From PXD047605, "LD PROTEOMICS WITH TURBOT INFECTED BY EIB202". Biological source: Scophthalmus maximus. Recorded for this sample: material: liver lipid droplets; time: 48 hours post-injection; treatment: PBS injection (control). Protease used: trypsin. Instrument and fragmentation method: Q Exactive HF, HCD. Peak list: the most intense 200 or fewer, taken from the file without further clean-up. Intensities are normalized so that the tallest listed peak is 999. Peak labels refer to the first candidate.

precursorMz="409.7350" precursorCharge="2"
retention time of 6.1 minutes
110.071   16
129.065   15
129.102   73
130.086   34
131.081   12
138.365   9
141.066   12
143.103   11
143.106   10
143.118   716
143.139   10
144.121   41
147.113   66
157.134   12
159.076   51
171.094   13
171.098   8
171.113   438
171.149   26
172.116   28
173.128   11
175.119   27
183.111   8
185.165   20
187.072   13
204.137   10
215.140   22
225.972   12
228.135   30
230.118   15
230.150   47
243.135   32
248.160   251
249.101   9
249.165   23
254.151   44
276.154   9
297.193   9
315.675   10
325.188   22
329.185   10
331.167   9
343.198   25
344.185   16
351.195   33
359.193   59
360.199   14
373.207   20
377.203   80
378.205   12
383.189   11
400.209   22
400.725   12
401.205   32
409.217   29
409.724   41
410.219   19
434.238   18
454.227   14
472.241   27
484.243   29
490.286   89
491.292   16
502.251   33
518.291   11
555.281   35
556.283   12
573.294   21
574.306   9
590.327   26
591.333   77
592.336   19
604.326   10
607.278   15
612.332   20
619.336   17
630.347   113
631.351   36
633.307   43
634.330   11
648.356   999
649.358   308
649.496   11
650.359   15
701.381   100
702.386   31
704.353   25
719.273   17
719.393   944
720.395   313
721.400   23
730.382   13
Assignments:
  147.113 y1 +K
  248.160 y2 +T
  377.203 y3 +E
  490.286 y4 +L
  591.333 y5 +T
  648.356 y6 +G
  719.393 y7 +A
  171.113 b2 +VA
  228.135 b3 +G
  329.185 b4 +T
  129.102 y1-H2O
  130.086 y1-NH3
  230.150 y2-H2O
  359.193 y3-H2O
  574.306 y5-NH3
  630.347 y6-H2O
  315.675 y6-H2O^2
  701.381 y7-H2O
  351.195 y7-H2O^2
  143.118 a2
  400.725 prec-H2O^2
  129.065 int. AG
  131.081 int. GT-CO
  141.066 int. GT-H2O
  159.076 int. GT
  215.140 int. TL
  243.135 int. LE
  343.198 int. AGTL
  401.205 int. GTLE
  144.121 a2 isotope
  172.116 b2 isotope
  249.165 y2 isotope
  360.199 y3-H2O isotope
  378.205 y3 isotope
  491.292 y4 isotope
  592.336 y5 isotope
  631.351 y6-H2O isotope
  649.358 y6 isotope
  650.359 y6 2nd isotope
  702.386 y7-H2O isotope
  720.395 y7 isotope
  721.400 y7 2nd isotope
Sequences that fit:
* VAGTLETK | 0.99
Modified residues: none
Calculated monoisotopic mass: 817.4545 Da
Error: +1.1 ppm
Explained intensity: 85%
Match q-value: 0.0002